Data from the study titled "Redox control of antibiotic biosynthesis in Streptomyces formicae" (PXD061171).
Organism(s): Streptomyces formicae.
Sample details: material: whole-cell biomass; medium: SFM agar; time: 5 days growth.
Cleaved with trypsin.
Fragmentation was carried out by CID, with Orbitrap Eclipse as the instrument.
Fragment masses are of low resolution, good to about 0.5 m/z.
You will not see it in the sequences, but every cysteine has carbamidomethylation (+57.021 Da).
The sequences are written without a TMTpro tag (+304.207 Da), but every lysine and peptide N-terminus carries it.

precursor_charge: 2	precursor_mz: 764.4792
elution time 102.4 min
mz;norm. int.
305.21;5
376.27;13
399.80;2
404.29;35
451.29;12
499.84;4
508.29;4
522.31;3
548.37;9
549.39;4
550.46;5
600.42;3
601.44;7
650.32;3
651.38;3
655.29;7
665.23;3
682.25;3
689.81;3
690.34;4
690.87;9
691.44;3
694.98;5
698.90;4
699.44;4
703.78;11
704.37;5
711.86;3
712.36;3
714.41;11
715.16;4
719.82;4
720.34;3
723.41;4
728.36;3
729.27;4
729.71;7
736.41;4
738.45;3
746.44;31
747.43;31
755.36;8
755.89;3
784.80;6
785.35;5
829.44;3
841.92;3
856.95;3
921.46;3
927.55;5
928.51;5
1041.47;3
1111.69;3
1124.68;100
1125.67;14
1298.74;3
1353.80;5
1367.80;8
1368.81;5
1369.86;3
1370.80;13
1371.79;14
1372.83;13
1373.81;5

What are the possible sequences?
VPVVVEAILER (prob. 90%)

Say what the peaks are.
601.44 = y5; 829.44 = y7; 1124.68 = y10; 404.29 = b1; 600.42 = b3; 699.44 = b4; 927.55 = b6; 1111.69 = b8; 1353.80 = b10; 712.36 = y6-H2O; 376.27 = a1; 755.36 = parent-H2O²⁺; 1125.67 = y10 iso1

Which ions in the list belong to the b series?
b1, b3, b4, b6, b8 and b10.

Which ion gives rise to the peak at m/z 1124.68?
Identity of m/z 1124.68: y10 - the last 10 residues (PVVVEAILER), charge 1+.

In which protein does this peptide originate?
Glyoxylate carboligase (KY5_6534, A0A291QIZ6), residues 548 to 558 (other genes whose proteins hold it: 1).

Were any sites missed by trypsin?
Missed sites: 0.